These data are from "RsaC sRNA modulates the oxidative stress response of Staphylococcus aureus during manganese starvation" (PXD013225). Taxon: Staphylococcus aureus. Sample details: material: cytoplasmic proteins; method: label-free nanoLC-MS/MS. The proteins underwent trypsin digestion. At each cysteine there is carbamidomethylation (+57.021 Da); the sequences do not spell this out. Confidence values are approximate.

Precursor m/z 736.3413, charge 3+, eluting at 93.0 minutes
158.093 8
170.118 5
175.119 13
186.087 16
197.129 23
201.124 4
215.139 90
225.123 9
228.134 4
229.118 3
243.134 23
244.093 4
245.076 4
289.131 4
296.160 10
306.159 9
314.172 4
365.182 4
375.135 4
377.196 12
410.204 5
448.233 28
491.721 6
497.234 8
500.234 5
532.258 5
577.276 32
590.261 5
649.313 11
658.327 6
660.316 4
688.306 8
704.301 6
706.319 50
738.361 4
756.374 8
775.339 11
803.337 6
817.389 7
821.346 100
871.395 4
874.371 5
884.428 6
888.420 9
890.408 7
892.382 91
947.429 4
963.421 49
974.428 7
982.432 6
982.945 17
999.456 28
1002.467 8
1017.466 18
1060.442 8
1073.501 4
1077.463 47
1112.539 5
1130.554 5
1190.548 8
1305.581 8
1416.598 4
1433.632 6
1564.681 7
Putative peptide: EIANSKMQDLNAADEEAAMR 99%
PTMs: none | Explained intensity: 88% | Bond coverage: 17 of 19 | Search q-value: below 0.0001 | Protein's organism: Staphylococcus aureus | Neutral mass: 2206.002 Da
Fragment annotation:
158.093 8 y1-NH3
170.118 5 ?
175.119 13 y1
186.087 16 internal AN
197.129 23 ?
201.124 4 internal DL-CO
215.139 90 a2
225.123 9 b2-H2O
228.134 4 internal LN
229.118 3 internal DL
243.134 23 b2
244.093 4 internal QD
245.076 4 internal DE
289.131 4 y2-NH3
296.160 10 b3-H2O
306.159 9 y2
314.172 4 b3
365.182 4 ?
375.135 4 internal MQD
377.196 12 y3
410.204 5 b4-H2O
448.233 28 y4
491.721 6 ?
497.234 8 b5-H2O
500.234 5 b9-H2O++
532.258 5 ?
577.276 32 y5
590.261 5 ?
649.313 11 b12-H2O++
658.327 6 ?
660.316 4 ?
688.306 8 y6-H2O
704.301 6 ?
706.319 50 y6
738.361 4 ?
756.374 8 b7-H2O
775.339 11 ?
803.337 6 y7-H2O
817.389 7 ?
821.346 100 y7
871.395 4 b16-H2O++
874.371 5 y8-H2O
884.428 6 b8-H2O
888.420 9 ?
890.408 7 y16++
892.382 91 y8
947.429 4 y17++
963.421 49 y9
974.428 7 y18-NH3++
982.432 6 ?
982.945 17 y18++
999.456 28 b9-H2O
1002.467 8 ?
1017.466 18 b9
1060.442 8 y10-NH3
1073.501 4 ?
1077.463 47 y10
1112.539 5 b10-H2O
1130.554 5 b10
1190.548 8 y11
1305.581 8 y12
1416.598 4 y13-NH3
1433.632 6 y13
1564.681 7 y14